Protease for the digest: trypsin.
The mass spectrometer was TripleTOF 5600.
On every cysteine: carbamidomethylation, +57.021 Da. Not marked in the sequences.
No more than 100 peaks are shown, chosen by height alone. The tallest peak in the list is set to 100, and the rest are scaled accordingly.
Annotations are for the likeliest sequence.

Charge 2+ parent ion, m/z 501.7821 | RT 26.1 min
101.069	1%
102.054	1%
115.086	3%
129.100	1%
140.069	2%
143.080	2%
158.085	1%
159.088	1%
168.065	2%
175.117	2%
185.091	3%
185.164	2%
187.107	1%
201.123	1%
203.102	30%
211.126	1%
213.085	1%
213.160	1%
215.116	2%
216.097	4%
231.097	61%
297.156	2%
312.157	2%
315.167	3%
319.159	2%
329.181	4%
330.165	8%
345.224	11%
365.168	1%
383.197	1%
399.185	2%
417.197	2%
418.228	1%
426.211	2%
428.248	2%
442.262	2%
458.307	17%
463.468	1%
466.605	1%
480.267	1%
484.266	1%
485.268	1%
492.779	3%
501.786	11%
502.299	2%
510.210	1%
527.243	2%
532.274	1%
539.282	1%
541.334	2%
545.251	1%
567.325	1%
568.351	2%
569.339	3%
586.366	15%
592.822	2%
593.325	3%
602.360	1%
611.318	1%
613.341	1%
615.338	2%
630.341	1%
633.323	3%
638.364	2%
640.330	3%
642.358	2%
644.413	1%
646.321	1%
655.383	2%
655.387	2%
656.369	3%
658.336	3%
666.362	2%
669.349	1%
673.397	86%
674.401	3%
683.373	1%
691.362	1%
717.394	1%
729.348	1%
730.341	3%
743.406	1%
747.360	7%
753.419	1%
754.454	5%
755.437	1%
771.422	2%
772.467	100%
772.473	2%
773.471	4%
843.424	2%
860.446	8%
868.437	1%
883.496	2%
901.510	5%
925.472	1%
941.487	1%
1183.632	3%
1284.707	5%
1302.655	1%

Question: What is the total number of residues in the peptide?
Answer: Its length is 9 residues.

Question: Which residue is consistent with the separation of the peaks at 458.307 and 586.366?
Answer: The spacing comes out at 128.059. That corresponds to glutamine (Q), residue mass 128.059.

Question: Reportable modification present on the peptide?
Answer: Nope.

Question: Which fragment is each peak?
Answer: 101.069 imm. Q | 102.054 imm. E | 175.117 y1 | 187.107 int. VS | 203.102 a2 | 213.085 b2-H2O | 215.116 y2-NH3 | 216.097 int. SQ | 231.097 b2 | 297.156 int. VSQ-H2O | 312.157 b3-H2O | 315.167 int. VSQ | 329.181 int. SQL | 330.165 b3 | 345.224 y3 | 399.185 b4-H2O | 417.197 b4 | 428.248 int. VSQL | 442.262 int. SQLI | 458.307 y4 | 492.779 precursor-H2O++ | 527.243 b5-H2O | 545.251 b5 | 569.339 y5-NH3 | 586.366 y5 | 630.341 a6 | 640.330 b6-H2O | 655.387 y6-H2O | 656.369 y6-NH3 | 658.336 b6 | 673.397 y6 | 674.401 y6 isotope | 753.419 b7-H2O | 754.454 y7-H2O | 755.437 y7-NH3 | 771.422 b7 | 772.467 y7 | 773.471 y7 isotope | 883.496 y8-H2O | 901.510 y8

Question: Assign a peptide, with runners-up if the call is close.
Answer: {"TEVSQLIGR": "confident"}

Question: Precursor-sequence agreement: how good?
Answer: The error is -0.9 ppm relative to the theoretical m/z of 501.7826.